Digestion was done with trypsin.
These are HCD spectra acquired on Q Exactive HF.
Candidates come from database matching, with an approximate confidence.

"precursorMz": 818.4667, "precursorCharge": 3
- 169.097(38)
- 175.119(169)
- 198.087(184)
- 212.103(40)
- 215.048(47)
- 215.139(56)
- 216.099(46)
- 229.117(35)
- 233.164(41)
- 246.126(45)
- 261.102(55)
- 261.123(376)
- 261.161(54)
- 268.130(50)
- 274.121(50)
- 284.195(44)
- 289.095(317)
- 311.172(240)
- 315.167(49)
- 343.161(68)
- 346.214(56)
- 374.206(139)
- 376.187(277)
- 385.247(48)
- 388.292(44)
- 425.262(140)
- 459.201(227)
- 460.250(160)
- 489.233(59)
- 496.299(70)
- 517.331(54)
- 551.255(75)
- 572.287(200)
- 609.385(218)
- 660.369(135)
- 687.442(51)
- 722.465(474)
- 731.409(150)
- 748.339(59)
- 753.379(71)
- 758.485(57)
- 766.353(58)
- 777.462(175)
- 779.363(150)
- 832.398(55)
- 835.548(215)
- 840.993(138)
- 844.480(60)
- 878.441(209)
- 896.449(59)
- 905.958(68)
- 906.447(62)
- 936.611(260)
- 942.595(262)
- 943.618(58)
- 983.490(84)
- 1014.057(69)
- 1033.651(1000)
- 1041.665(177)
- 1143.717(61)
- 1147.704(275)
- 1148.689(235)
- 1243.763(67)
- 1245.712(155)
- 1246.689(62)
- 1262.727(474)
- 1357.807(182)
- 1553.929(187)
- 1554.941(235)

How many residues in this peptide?
It has 23 residues.

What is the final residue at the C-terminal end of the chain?
That is lysine (K).

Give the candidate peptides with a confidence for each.
(cam)-AC(cam)IGIITNPVNTTVAIAAEVLKK, probability 0.85

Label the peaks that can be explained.
289.095 (b2), 942.595 (y9), 311.172 (int(NPV)), 1554.941 (y15 isotope), 459.201 (b4), 572.287 (b5), 1553.929 (y15), 1357.807 (y13), 1041.665 (y10), 777.462 (y15^2+), 1243.763 (y12), 758.485 (y7), 261.102 (a2), 687.442 (y6), 315.167 (int(VNT)), 385.247 (int(GIIT)), 388.292 (y3), 284.195 (int(IGI))

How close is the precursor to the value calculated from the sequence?
The theoretical value, m/z 818.4647, yields a relative error of +2.4 ppm.

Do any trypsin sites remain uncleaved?
The peptide has 1, after K22.